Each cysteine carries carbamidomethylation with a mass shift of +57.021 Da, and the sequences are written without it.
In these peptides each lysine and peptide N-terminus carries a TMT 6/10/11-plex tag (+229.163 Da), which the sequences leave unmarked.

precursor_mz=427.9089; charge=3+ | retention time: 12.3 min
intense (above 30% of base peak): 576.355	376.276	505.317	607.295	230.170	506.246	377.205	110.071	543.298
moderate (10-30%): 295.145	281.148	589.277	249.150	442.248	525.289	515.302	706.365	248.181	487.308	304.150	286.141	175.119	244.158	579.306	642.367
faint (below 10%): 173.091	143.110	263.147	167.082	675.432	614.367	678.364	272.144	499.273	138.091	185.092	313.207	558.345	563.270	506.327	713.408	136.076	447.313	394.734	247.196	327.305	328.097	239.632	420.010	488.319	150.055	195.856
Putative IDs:
1) M(ox)ETVAEK | firm
PTMs: oxidation on M1
Elemental formula: C49[13C]8H98N10[15N]2O18S
Theoretical neutral mass: 1280.7052 Da
Organism: Homo sapiens
Specificity: one end was not made by the enzyme
Residues whose order the peaks leave open: none
Marked peaks: 230.170 (tag ion); 244.158 (y_2-H2O++); 376.276 (y_1); 377.205 (b_1); 442.248 (b_2-CH4SO); 487.308 (y_2-H2O); 505.317 (y_2); 506.246 (b_2); 543.298 (b_3-CH4SO); 558.345 (y_3-H2O); 576.355 (y_3); 579.306 (a_3); 607.295 (b_3); 642.367 (b_4-CH4SO); 706.365 (b_4); 713.408 (b_5-CH4SO)

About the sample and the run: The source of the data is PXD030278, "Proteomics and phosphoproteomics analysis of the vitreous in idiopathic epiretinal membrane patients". Sample species: Homo sapiens. Vitreous lysed with protease and phosphatase inhibitors, acetone-precipitated, trypsin-digested, TMT-labelled, high-pH RP fractionated into 9 fractions, IMAC phosphopeptide enrichment; nanoLC-MS/MS on Orbitrap Exploris 480 with FAIMS, DDA HCD. Conditions of this sample: material: vitreous humor. Enzyme used for proteolysis: trypsin. Mass spectrometer Orbitrap Exploris 480, fragmentation HCD.